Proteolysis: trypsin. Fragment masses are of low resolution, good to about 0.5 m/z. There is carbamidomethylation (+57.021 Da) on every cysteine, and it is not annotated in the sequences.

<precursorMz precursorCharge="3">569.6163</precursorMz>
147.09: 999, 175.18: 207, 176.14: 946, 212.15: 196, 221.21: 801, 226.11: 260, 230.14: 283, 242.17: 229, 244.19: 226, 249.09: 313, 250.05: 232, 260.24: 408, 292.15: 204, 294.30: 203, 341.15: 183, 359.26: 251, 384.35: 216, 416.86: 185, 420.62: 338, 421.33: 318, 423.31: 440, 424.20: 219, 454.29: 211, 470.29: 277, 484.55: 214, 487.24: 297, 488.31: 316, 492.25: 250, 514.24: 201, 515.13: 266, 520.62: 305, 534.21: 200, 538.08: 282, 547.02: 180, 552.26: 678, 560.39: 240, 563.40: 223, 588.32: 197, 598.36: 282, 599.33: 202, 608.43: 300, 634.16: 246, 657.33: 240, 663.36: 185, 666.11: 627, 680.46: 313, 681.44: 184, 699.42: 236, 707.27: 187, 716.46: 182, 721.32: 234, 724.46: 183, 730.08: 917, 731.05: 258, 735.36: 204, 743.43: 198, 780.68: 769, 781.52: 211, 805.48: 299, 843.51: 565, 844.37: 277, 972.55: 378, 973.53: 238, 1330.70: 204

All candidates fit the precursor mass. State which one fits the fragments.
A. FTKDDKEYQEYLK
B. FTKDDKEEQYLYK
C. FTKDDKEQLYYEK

FTKDDKEYQEYLK, option A. The counts of b and y ions that match are 19 for A, 14 for B and 12 for C.

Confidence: 99%
Fragment annotation:
ion	m/z
y1+	147.09
y2+	260.24
y3+	423.31
y3++	212.15
y4+	552.26
y5+	680.46
y6+	843.51
y7+	972.55
y9++	608.43
y10+	1330.70
y10++	666.11
y11++	730.08
y12++	780.68
b2+	249.09
b4+	492.25
b6+	735.36
b8++	514.24
b11++	724.46
y2-H2O+	242.17
y5-NH3+	663.36
a2+	221.21
b3-H2O+ or b6-H2O++	359.26
y6+ isotope	844.37
y7+ isotope	973.53